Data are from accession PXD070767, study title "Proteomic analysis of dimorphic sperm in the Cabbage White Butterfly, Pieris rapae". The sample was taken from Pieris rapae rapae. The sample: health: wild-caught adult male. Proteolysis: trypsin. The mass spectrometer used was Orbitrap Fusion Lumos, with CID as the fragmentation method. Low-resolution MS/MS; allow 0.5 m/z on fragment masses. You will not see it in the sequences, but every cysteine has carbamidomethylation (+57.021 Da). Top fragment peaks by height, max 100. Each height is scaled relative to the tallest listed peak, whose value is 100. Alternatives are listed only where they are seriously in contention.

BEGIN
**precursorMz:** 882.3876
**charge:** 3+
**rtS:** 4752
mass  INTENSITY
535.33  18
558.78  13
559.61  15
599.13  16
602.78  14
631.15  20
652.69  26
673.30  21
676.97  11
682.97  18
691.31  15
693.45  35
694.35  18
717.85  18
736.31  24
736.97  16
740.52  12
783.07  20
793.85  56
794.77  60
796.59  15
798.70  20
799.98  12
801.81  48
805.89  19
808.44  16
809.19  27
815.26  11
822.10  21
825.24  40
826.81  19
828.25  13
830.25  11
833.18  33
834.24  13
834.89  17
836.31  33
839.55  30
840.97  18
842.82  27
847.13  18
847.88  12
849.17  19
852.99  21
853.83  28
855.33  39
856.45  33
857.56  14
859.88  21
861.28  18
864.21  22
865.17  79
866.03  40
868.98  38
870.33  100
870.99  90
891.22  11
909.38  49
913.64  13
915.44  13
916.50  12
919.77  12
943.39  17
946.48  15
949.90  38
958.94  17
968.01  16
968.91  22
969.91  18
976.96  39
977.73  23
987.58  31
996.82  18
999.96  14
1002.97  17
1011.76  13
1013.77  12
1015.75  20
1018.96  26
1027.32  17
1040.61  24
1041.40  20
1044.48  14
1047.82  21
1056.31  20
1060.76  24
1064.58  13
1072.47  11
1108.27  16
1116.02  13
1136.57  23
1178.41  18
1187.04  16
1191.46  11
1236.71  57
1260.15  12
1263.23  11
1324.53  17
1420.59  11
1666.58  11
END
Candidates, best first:
  NGCGLHTAAAYFWDTATDGTCTVR (99%)
Modified residues: only the fixed ones
Calculated mass: 2644.1435 Da
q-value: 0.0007
Measured neutral mass: 2644.141 Da
Stretches of unproven order: N1-L5, H6-A10, F12-D14, G19-T20, C21-R24
Assignments: 909.38 y8; 976.96 b18^2; 868.98 b16^2; 693.45 y6; 833.18 b15^2; 783.07 b14^2; 535.33 y4; 847.13 y14^2; 694.35 y6 iso1; 808.44 y7; 558.78 b11^2; 1072.47 y19^2